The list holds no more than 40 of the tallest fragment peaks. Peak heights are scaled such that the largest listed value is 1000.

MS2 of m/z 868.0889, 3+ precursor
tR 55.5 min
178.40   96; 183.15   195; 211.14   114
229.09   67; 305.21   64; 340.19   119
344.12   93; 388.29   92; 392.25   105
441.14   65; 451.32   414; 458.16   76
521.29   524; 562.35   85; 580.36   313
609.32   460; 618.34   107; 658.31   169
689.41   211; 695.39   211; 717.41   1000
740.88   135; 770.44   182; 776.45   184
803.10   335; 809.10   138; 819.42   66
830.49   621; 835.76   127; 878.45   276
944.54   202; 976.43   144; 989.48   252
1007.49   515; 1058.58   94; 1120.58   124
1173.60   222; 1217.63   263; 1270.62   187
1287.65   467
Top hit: (tmtpro)-SEPVINNDNPLES(ph)NDEK(tmtpro) 0.99
Formula: C94[13C]14H175N24[15N]4O43P | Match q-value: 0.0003 | Protein match: Nuclear autoantigen Sp-100 (SP100, P23497) | Position in protein: 350-366 | Protein's organism: Homo sapiens | Neutral mass: 2601.245 Da | Residues whose order the peaks leave open: P10-E12, S13-N14
Fragment matches:
183.15,int PL-CO
211.14,int PL
229.09,int NN
305.21,intact tag
340.19,int PLE
344.12,int NND
392.25,b1
451.32,y1
458.16,int NNDN
521.29,b2
562.35,y2-H2O
580.36,y2
609.32,y8-H3PO4++
618.34,b3
658.31,y8++
689.41,a4
695.39,y3
717.41,b4
830.49,b5
878.45,y5-H3PO4
944.54,b6
976.43,y5
1007.49,y6-H3PO4
1058.58,b7
1120.58,y7-H3PO4
1173.60,b8
1217.63,y8-H3PO4
1270.62,b9-NH3
1287.65,b9

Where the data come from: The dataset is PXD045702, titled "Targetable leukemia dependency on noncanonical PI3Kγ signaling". Source organism: Homo sapiens. Sample details: extract: phosphopeptide enrichment (Fe-NTA). Enzymatic digestion was performed using trypsin. MS/MS on Orbitrap Fusion Lumos, fragmentation by HCD.